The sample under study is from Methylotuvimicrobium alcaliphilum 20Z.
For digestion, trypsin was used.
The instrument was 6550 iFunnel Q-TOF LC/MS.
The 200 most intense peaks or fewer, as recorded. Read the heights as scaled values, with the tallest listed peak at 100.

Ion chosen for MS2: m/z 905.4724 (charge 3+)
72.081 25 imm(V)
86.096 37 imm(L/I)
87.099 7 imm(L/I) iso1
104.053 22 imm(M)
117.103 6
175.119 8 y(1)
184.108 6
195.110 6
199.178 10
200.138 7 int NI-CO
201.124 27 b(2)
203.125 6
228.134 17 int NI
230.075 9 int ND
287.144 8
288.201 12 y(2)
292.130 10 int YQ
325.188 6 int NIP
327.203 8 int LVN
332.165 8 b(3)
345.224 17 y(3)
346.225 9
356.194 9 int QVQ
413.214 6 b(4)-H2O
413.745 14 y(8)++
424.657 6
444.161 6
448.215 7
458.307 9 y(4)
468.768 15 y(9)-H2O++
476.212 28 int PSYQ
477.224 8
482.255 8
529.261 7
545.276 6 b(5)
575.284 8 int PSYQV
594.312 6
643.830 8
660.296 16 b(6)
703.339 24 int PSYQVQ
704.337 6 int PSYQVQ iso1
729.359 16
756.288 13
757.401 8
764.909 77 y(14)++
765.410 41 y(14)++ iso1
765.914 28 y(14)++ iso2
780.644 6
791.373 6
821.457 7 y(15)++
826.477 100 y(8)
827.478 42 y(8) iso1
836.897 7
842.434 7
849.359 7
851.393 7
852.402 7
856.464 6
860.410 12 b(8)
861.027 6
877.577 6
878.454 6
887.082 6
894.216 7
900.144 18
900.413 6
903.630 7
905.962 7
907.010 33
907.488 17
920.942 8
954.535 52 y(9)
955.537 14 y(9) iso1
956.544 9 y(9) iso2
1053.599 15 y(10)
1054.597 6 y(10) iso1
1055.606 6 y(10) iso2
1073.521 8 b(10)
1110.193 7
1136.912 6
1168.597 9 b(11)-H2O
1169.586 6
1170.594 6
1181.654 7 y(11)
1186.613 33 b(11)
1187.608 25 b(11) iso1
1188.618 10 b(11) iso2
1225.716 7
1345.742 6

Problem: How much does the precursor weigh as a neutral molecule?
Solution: Using (m/z − 1.00728) × 3, the mass is 2713.395 Da.

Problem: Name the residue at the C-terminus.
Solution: The residue is arginine (R).

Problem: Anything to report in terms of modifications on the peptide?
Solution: No reportable modification.

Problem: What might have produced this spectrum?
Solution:
#1 SIMVNDSLVNIPSYQVQPGDVIGIR: 0.99

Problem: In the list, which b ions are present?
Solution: b2, b3, b5, b6, b8, b10 and b11.

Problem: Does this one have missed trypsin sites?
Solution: No, none.

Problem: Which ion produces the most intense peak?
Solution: The annotation at m/z 826.477 is y(8), which stands for the last 8 residues (PGDVIGIR), charge 1+.